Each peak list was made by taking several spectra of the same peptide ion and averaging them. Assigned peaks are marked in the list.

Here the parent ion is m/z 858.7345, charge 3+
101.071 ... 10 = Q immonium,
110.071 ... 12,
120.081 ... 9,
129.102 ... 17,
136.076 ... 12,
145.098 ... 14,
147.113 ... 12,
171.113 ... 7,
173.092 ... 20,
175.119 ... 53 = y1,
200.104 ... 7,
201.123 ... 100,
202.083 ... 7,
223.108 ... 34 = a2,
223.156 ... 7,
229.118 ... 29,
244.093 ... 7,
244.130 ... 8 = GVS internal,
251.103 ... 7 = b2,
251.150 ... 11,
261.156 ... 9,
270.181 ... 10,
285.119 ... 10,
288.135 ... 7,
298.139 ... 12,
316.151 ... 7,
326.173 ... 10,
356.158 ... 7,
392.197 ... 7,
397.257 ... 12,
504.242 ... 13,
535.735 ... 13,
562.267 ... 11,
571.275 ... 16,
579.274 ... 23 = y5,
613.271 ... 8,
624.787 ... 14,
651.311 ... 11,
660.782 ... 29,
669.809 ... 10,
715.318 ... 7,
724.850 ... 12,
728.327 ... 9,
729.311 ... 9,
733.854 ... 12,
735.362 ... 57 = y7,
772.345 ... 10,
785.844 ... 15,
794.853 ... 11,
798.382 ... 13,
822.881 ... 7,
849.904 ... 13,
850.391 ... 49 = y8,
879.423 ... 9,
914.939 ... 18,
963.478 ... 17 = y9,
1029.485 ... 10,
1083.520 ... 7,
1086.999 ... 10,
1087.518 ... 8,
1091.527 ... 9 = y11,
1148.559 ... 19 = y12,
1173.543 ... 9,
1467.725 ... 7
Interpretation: DLSSNTQALTGTNTGGAIDGVSTTDR + a sodium ion in place of a proton (+21.982 Da) (site open) - good
Species: Escherichia coli

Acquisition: Sample source (organism): Escherichia coli. Precursor fragmentation: HCD.